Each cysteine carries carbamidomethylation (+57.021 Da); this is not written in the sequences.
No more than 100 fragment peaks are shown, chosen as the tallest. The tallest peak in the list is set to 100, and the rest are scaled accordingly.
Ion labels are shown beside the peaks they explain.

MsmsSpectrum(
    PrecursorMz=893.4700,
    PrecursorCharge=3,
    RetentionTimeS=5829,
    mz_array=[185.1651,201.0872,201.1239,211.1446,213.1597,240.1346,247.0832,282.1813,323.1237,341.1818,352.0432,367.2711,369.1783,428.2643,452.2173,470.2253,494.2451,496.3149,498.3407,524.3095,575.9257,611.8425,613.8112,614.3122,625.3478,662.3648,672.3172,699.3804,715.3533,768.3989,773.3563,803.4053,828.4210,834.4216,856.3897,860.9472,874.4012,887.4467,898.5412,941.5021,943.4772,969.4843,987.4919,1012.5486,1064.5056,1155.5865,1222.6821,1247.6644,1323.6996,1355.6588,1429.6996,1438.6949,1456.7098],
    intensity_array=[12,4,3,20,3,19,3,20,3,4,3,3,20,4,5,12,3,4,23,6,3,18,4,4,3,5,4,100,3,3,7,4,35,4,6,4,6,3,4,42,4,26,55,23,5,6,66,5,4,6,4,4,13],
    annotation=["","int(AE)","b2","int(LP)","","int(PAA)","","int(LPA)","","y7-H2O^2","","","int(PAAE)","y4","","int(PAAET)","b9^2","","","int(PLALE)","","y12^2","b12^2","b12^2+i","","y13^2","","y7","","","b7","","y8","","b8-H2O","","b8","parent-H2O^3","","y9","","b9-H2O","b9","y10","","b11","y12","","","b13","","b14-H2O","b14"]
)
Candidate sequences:
1. SLAHSNYTLPAAETPLALEPSSGPVR - 90%
Modified residues: none
Monoisotopic mass: 2677.3711 Da
Intensity explained: 83%
Precursor neutral mass: 2677.388 Da
Stretches of unproven order: S1-L2, A3-Y7, P10-A11, P15-L16, P20-S22, G23-R26

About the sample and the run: Sample origin: Homo sapiens. These are HCD spectra.